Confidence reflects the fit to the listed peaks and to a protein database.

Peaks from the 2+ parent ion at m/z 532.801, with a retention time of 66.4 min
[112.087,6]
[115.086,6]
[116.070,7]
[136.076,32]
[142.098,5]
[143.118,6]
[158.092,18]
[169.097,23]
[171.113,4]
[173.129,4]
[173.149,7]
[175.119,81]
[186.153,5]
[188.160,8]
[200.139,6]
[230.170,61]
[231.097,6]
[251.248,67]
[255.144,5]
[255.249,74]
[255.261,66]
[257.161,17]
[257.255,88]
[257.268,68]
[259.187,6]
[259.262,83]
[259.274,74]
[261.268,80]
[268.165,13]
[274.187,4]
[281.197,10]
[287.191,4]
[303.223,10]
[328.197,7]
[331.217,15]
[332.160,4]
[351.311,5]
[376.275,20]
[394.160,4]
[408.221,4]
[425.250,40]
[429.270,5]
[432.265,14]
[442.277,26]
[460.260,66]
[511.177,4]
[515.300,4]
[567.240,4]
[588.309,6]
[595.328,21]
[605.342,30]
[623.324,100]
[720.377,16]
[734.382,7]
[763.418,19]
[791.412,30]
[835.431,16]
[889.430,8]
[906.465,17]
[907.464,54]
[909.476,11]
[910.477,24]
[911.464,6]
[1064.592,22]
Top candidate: (tmt)-TEYPAVR
Confidence in the match: 0.99
Not ruled out: nothing close
Modified residues: a TMT 6/10/11-plex tag on the N-terminus
Elemental formula: C45[13C]4H78N11[15N]O14
Explained intensity: 43%
Cleavages seen: 6 of 6
Neutral mass: 1063.587 Da
Residues whose order the peaks leave open: none
Fragment annotation:
ion	m/z
Imm-R-NH3	112.087
Imm-Y	136.076
y1-NH3	158.092
y1	175.119
cleaved tag	230.170
y2-NH3	257.161
int PAV	268.165
y2	274.187
a1	303.223
y3-NH3	328.197
b1	331.217
int YPA	332.160
y4-NH3	425.250
a2	432.265
y4	442.277
b2	460.260
y5-NH3	588.309
a3	595.328
y5	605.342
b3	623.324
b4	720.377
y6	734.382
a5	763.418
b5	791.412
precursor	1064.592

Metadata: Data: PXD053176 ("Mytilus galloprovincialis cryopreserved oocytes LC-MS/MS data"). The sample is from Mytilus galloprovincialis. Conditions of this sample: material: oocytes; multiplexed conditions: seawater control, DMSO 1.5 M, ethylene glycol 1.5 M, each cryoprotectant with flash freezing or monitored slow freezing; fraction: 2. Cleaved with trypsin. The mass spectrometer was LTQ Orbitrap Elite.